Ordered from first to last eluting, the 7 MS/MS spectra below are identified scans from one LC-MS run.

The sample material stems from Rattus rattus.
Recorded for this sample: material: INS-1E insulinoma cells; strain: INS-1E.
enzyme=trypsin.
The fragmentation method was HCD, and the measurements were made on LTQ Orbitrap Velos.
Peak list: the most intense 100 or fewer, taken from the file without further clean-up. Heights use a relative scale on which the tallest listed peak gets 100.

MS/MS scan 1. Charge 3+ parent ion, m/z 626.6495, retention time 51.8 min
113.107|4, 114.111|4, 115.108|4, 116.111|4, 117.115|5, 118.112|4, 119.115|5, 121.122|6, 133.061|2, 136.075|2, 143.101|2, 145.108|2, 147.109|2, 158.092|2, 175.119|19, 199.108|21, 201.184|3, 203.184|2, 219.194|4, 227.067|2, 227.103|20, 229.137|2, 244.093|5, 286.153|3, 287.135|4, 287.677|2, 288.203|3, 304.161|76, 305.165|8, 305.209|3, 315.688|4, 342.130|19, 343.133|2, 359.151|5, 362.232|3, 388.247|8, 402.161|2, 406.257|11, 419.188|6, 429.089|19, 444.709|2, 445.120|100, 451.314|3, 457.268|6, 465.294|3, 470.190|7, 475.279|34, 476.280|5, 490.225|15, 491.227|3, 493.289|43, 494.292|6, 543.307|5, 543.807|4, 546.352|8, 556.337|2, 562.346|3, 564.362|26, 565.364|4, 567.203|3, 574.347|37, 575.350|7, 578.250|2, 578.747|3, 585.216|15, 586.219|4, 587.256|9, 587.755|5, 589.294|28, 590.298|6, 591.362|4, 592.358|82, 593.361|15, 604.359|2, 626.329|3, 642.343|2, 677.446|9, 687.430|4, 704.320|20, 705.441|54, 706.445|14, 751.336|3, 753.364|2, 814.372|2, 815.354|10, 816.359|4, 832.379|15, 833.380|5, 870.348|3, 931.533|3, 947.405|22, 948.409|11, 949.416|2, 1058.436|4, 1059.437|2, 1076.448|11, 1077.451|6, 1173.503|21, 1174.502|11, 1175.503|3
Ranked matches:
1. [iTRAQ8plex]-TSVLPEDQDVADER (high)
Mods: an iTRAQ 8-plex tag on the N-terminus; Formula: C71[13C]7H128N21[15N]O31; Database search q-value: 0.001
Marked peaks: 592.358 [b3], 304.161 [y2], 705.441 [b4], 493.289 [b2], 574.347 [b3-H2O], 475.279 [b2-H2O], 589.294 [y5], 564.362 [a3], 947.405 [y8], 199.108 [int(PE-CO)], 1173.503 [y10], 704.320 [y6], 227.103 [int(PE)], 342.130 [int(PED)], 175.119 [y1], 585.216 [int(PEDQD)], 593.361 [b3 13C], 832.379 [y7], 490.225 [y4], 706.445 [b4 13C], 1076.448 [y9], 1174.502 [y10 13C], 406.257 [b1], 948.409 [y8 13C], 815.354 [y7-NH3], 587.256 [y10^2], 677.446 [a4], 305.165 [y2 13C], 575.350 [b3-H2O 13C], 470.190 [int(PEDQ)], 590.298 [y5 13C], 419.188 [y3], 1077.451 [y9 13C], 494.292 [b2 13C], 121.122 [reporter ion], 833.380 [y7 13C], 587.755 [y10^2 13C], 119.115 [reporter ion], 117.115 [reporter ion], 244.093 [int(DQ)], 476.280 [b2-H2O 13C], 116.111 [reporter ion], 115.108 [reporter ion], 118.112 [reporter ion], 565.364 [a3 13C], 114.111 [reporter ion], 687.430 [b4-H2O], 1058.436 [y9-H2O], 113.107 [reporter ion], 586.219 [int(PEDQD) 13C], 816.359 [y7-NH3 13C], 287.135 [y2-NH3], 491.227 [y4 13C], 286.153 [y2-H2O], 465.294 [a2], 1175.503 [y10 13C2], 931.533 [b6], 578.747 [y10-H2O^2 13C], 305.209 [intact tag], 1059.437 [y9-H2O 13C], 814.372 [y7-H2O], 343.133 [int(PED) 13C], 578.250 [y10-H2O^2], 158.092 [y1-NH3], 949.416 [y8 13C2], 402.161 [y3-NH3]

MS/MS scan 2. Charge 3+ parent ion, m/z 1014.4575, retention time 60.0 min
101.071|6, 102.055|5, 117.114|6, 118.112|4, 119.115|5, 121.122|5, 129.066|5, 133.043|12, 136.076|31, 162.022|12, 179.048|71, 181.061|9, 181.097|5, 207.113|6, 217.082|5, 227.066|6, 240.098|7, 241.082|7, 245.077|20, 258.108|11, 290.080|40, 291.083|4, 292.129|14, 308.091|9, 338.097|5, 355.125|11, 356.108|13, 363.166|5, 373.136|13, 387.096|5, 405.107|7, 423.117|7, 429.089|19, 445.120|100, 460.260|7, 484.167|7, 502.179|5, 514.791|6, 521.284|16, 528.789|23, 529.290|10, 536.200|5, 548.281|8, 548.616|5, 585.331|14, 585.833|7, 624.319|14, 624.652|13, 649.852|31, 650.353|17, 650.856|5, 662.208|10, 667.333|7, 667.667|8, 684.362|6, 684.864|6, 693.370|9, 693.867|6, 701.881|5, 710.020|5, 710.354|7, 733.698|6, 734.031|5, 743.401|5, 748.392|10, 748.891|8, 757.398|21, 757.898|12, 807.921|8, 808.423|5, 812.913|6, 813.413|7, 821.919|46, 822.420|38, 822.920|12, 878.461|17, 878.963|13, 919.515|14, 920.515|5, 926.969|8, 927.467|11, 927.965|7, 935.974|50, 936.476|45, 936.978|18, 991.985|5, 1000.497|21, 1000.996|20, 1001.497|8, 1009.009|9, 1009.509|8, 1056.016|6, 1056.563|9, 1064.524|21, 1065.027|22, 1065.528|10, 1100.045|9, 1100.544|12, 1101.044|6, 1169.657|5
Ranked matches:
1. [iTRAQ8plex]-TDRLEHLESQELDEQAYQEDEC[Carbamidomethyl] (high)
Mods: an iTRAQ 8-plex tag on the N-terminus and carbamidomethylation on C22; Formula: C118[13C]7H193N34[15N]O51S; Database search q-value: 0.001
Marked peaks: 179.048 [y1], 935.974 [b13^2], 821.919 [b11^2], 936.476 [b13^2 13C], 290.080 [y2-H2O], 822.420 [b11^2 13C], 649.852 [b8^2], 136.076 [Imm-Y], 528.789 [b6^2], 1065.027 [b15^2 13C], 1000.497 [b14^2], 757.398 [b10^2], 1064.524 [b15^2], 245.077 [int(DE)], 1000.996 [b14^2 13C], 936.978 [b13^2 13C2], 650.353 [b8^2 13C], 878.461 [b12^2], 521.284 [b2], 585.331 [b7^2], 292.129 [int(YQ)], 919.515 [b5], 878.963 [b12^2 13C], 373.136 [int(DEQ)], 822.920 [b11^2 13C2], 1100.544 [b16^2 13C], 757.898 [b10^2 13C], 133.043 [Imm-C(cam)], 258.108 [int(QE)], 927.467 [b13-NH3^2], 355.125 [int(DEQ-H2O)], 1065.528 [b15^2 13C2], 662.208 [y5-H2O], 748.392 [b10-H2O^2], 529.290 [b6^2 13C], 1100.045 [b16^2], 308.091 [y2], 693.370 [b9^2], 1056.563 [b6], 926.969 [b13-H2O^2], 1001.497 [b14^2 13C2], 748.891 [b10-H2O^2 13C], 927.965 [b13-NH3^2 13C], 460.260 [b5^2], 240.098 [int(QE-H2O)], 813.413 [b11-NH3^2], 423.117 [y3], 585.833 [b7^2 13C], 405.107 [y3-H2O], 684.362 [b9-H2O^2], 1056.016 [b15-NH3^2], 227.066 [int(DE-H2O)], 812.913 [b11-H2O^2], 101.071 [Imm-Q], 1101.044 [b16^2 13C2], 684.864 [b9-H2O^2 13C], 693.867 [b9^2 13C], 117.114 [reporter ion], 217.082 [int(ES)], 502.179 [int(QEDE)], 991.985 [b14-NH3^2], 650.856 [b8^2 13C2], 102.055 [Imm-E], 121.122 [reporter ion], 363.166 [int(QAY)], 1169.657 [b7], 536.200 [int(YQED)], 119.115 [reporter ion], 920.515 [b5 13C], 118.112 [reporter ion], 291.083 [y2-H2O 13C]

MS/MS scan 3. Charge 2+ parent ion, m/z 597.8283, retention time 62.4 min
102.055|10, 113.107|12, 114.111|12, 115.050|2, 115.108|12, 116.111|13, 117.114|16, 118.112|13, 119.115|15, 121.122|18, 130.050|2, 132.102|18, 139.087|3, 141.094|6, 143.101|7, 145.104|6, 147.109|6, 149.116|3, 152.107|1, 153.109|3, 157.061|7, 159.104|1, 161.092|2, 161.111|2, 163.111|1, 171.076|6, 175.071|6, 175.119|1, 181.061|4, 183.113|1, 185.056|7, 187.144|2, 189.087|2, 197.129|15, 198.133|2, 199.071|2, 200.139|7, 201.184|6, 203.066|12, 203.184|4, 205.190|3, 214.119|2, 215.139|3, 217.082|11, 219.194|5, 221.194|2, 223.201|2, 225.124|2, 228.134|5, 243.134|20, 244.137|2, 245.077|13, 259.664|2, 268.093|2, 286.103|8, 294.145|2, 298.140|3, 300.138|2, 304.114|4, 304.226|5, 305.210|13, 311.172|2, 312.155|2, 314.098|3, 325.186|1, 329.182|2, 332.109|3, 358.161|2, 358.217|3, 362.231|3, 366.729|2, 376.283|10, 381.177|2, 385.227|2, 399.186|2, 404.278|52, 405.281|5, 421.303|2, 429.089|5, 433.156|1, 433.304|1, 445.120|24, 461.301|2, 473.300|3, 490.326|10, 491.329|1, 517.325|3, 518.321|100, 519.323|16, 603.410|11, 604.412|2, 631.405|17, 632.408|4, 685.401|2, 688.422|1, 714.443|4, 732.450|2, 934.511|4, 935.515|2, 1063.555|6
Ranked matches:
1. [iTRAQ8plex]-VNITSDEL (high)
Mods: an iTRAQ 8-plex tag on the N-terminus; Formula: C44[13C]7H87N12[15N]O19; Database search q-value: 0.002
Marked peaks: 518.321 [b2], 404.278 [b1], 243.134 [y2-H2O], 132.102 [y1], 121.122 [reporter ion], 631.405 [b3], 117.114 [reporter ion], 519.323 [b2 13C], 119.115 [reporter ion], 197.129 [int(IT-H2O)], 118.112 [reporter ion], 116.111 [reporter ion], 245.077 [int(DE)], 305.210 [intact tag], 113.107 [reporter ion], 115.108 [reporter ion], 203.066 [int(SD)], 114.111 [reporter ion], 217.082 [int(DE-CO)], 603.410 [a3], 102.055 [Imm-E], 376.283 [a1], 490.326 [a2], 286.103 [int(TSD-H2O)], 200.139 [int(NI-CO)], 185.056 [int(SD-H2O)], 171.076 [int(TS-H2O)], 175.071 [int(SD-CO)], 1063.555 [b7], 405.281 [b1 13C], 228.134 [int(NI)], 304.114 [int(TSD)], 934.511 [b6], 714.443 [b4-H2O], 632.408 [b3 13C], 332.109 [int(SDE)], 215.139 [int(IT)], 314.098 [int(SDE-H2O)], 161.092 [int(TS-CO)], 604.412 [a3 13C], 189.087 [int(TS)], 244.137 [y2-H2O 13C], 311.172 [int(NIT-H2O)], 732.450 [b4], 358.161 [y3-H2O], 187.144 [int(IT-CO)], 329.182 [int(NIT)], 198.133 [int(IT-H2O) 13C], 935.515 [b6 13C], 491.329 [a2 13C], 433.156 [int(TSDE)]

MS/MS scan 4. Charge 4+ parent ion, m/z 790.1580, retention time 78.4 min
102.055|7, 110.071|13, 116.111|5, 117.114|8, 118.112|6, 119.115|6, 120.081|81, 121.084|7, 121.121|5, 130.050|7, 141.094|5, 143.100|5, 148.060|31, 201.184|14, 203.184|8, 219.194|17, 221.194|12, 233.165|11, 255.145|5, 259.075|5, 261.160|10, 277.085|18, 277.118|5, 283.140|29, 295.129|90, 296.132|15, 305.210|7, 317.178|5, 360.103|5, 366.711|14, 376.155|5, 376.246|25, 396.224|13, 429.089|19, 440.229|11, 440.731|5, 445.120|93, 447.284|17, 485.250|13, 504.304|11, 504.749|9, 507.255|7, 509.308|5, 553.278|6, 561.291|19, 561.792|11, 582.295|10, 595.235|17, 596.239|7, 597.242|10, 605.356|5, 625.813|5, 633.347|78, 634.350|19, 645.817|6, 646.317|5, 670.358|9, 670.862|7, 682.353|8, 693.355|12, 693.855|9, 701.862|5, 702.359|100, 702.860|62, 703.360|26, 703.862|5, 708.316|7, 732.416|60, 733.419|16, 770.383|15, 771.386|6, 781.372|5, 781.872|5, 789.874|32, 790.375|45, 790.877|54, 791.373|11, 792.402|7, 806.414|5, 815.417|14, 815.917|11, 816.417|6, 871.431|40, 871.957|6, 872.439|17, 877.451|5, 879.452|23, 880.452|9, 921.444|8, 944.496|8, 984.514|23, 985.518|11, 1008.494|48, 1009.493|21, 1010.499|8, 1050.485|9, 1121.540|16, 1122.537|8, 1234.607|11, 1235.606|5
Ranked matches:
1. [iTRAQ8plex]-AAGEVM[Oxidation]EPANLLAEEK[iTRAQ8plex]DEDLLFE (fairly high)
Mods: an iTRAQ 8-plex tag on the N-terminus, oxidation on M6 and an iTRAQ 8-plex tag on K16; Formula: C124[13C]14H221N31[15N]2O48S; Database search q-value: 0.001
Marked peaks: 295.129 [y2], 633.347 [b4], 732.416 [b5], 1008.494 [b7], 148.060 [y1], 283.140 [int(PAN)], 376.246 [b1], 879.452 [b6], 1009.493 [b7 13C], 634.350 [b4 13C], 447.284 [b2], 733.419 [b5 13C], 296.132 [y2 13C], 396.224 [int(PANL)], 504.304 [b3], 880.452 [b6 13C], 944.496 [b7-CH4SO], 1010.499 [b7 13C2], 117.114 [reporter ion], 305.210 [intact tag], 102.055 [Imm-E], 130.050 [y1-H2O], 792.402 [int(K[iTRAQ8plex]DED)], 119.115 [reporter ion], 118.112 [reporter ion], 605.356 [a4], 806.414 [int(EEK[iTRAQ8plex]D)], 121.121 [reporter ion], 509.308 [int(PANLL)], 360.103 [int(DED)], 277.118 [y2-H2O], 376.155 [int(EVM[Oxidation])], 116.111 [reporter ion]

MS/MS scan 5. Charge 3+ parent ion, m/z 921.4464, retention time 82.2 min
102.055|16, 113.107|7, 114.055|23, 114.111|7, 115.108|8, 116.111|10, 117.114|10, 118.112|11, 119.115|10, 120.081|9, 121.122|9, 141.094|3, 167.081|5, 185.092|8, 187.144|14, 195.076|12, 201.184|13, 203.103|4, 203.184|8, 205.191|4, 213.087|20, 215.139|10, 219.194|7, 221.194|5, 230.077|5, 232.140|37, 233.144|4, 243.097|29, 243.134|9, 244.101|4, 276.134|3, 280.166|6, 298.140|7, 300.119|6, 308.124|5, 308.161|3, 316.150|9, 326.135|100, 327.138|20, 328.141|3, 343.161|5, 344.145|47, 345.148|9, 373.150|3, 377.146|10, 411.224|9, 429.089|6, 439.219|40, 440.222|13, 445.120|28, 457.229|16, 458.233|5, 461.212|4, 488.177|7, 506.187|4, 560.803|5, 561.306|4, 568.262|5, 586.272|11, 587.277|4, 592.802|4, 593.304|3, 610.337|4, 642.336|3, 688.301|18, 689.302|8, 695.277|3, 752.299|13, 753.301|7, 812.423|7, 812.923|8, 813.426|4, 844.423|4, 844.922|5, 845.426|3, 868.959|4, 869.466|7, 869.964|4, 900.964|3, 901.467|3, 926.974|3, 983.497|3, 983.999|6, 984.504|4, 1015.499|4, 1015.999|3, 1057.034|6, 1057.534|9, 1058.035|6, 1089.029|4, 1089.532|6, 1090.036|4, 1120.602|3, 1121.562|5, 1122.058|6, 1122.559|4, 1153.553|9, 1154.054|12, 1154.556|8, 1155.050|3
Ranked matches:
1. [Acetyl]-AETLEFNDIFQEVK[iTRAQ8plex]GSM[Oxidation]NDGR (high)
Mods: acetylation on the N-terminus, an iTRAQ 8-plex tag on K14 and oxidation on M17; Formula: C111[13C]7H184N31[15N]O42S; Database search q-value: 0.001
Marked peaks: 326.135 [b3-H2O], 344.145 [b3], 439.219 [b4-H2O], 232.140 [y2], 243.097 [b2], 327.138 [b3-H2O 13C], 688.301 [y7-CH4SO], 102.055 [Imm-E], 457.229 [b4], 187.144 [int(TL-CO)], 440.222 [b4-H2O 13C], 752.299 [y7], 1154.054 [y17^2 13C], 586.272 [b5], 118.112 [reporter ion], 117.114 [reporter ion], 215.139 [int(TL)], 377.146 [int(FND)], 116.111 [reporter ion], 119.115 [reporter ion], 345.148 [b3 13C], 316.150 [a3], 1153.553 [y17^2], 243.134 [int(LE)], 1057.534 [y16-CH4SO^2 13C], 121.122 [reporter ion], 812.923 [y12-CH4SO^2 13C], 115.108 [reporter ion], 1154.556 [y17^2 13C2], 689.302 [y7-CH4SO 13C], 114.111 [reporter ion], 753.301 [y7 13C], 869.466 [y13-CH4SO^2 13C], 113.107 [reporter ion], 812.423 [y12-CH4SO^2], 1122.058 [y17-CH4SO^2 13C], 1058.035 [y16-CH4SO^2 13C2], 1057.034 [y16-CH4SO^2], 1089.532 [y16^2 13C], 983.999 [y15-CH4SO^2 13C], 560.803 [y8-CH4SO^2], 844.922 [y12^2 13C], 458.233 [b4 13C], 230.077 [int(ND)], 343.161 [int(NDI)], 568.262 [b5-H2O], 1121.562 [y17-CH4SO^2], 1122.559 [y17-CH4SO^2 13C2], 868.959 [y13-CH4SO^2], 506.187 [int(EFND)], 461.212 [y4], 844.423 [y12^2], 813.426 [y12-CH4SO^2 13C2], 1089.029 [y16^2], 984.504 [y15-CH4SO^2 13C2], 587.277 [b5 13C], 561.306 [y8-CH4SO^2 13C], 233.144 [y2 13C], 869.964 [y13-CH4SO^2 13C2], 244.101 [b2 13C], 592.802 [y8^2], 610.337 [y9-CH4SO^2], 1090.036 [y16^2 13C2], 1015.499 [y15^2], 900.964 [y13^2], 901.467 [y13^2 13C], 1015.999 [y15^2 13C], 845.426 [y12^2 13C2], 983.497 [y15-CH4SO^2], 642.336 [y9^2], 1155.050 [y17^2 13C3], 1120.602 [y8-CH4SO], 695.277 [y6], 276.134 [int(FQ)], 328.141 [b3-H2O 13C2], 593.304 [y8^2 13C]

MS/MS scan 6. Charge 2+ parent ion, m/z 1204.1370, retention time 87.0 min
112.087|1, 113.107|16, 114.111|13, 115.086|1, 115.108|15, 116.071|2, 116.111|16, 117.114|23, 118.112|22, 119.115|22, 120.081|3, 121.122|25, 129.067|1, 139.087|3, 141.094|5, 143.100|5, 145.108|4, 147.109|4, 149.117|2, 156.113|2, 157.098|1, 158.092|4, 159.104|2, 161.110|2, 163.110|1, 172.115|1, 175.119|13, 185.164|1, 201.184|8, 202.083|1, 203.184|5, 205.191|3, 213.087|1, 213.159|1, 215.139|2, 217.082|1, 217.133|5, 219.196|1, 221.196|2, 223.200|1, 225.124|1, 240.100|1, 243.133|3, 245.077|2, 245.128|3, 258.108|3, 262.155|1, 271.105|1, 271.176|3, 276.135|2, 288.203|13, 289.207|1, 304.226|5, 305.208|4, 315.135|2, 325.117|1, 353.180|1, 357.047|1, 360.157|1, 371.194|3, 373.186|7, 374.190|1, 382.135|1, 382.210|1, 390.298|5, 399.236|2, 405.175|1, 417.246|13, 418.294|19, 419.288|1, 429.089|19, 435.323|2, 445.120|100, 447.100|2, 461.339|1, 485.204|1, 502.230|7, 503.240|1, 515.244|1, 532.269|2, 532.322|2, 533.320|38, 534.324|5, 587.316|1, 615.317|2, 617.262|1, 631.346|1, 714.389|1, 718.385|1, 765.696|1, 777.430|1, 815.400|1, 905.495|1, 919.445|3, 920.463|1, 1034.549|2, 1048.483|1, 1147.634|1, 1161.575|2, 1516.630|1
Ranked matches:
1. [iTRAQ8plex]-LDPFQELVLESNSVDELR (high)
Mods: an iTRAQ 8-plex tag on the N-terminus; Formula: C99[13C]7H171N26[15N]O36; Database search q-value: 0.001
Marked peaks: 533.320 [b2], 121.122 [reporter ion], 117.114 [reporter ion], 119.115 [reporter ion], 118.112 [reporter ion], 418.294 [b1], 113.107 [reporter ion], 116.111 [reporter ion], 115.108 [reporter ion], 288.203 [y2], 114.111 [reporter ion], 175.119 [y1], 417.246 [y3], 502.230 [int(PFQE)], 373.186 [int(PFQ)], 534.324 [b2 13C], 390.298 [a1], 305.208 [intact tag], 158.092 [y1-NH3], 371.194 [int(QEL)], 919.445 [y8], 271.176 [y2-NH3], 615.317 [int(PFQEL)], 399.236 [y3-H2O], 1034.549 [b6], 532.269 [y4], 1161.575 [y10], 289.207 [y2 13C], 405.175 [int(FQE)], 515.244 [y4-NH3], 1048.483 [y9], 718.385 [y6], 503.240 [int(PFQE) 13C], 112.087 [Imm-R-NH3], 631.346 [y5], 1147.634 [b7], 374.190 [int(PFQ) 13C], 920.463 [y8 13C], 905.495 [b5], 353.180 [int(QEL-H2O)], 777.430 [b4], 714.389 [int(PFQELV)], 360.157 [int(DPF)], 815.400 [y7-NH3]

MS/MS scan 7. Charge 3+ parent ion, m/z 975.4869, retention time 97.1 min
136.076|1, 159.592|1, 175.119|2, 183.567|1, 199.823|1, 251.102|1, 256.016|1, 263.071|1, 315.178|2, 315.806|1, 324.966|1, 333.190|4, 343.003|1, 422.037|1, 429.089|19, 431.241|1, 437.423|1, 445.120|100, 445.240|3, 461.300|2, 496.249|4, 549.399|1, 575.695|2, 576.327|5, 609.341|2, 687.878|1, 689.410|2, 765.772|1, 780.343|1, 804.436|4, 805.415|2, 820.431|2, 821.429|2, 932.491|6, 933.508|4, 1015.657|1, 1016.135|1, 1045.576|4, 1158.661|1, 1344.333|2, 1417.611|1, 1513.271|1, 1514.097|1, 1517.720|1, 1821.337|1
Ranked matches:
1. [iTRAQ8plex]-GVDLDQLLDM[Oxidation]SYEQLM[Oxidation]QLYSAR (fairly high)
Mods: an iTRAQ 8-plex tag on the N-terminus, oxidation on M10 and oxidation on M16; Formula: C119[13C]7H202N31[15N]O43S2; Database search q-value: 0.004
Marked peaks: 932.491 [b6], 576.327 [b3], 1045.576 [b7], 804.436 [b5], 933.508 [y8-CH4SO], 333.190 [y3], 496.249 [y4], 175.119 [y1], 820.431 [y7-CH4SO], 315.178 [y3-H2O], 689.410 [b4], 461.300 [b2], 821.429 [y7-CH4SO 13C], 1158.661 [b8], 136.076 [Imm-Y]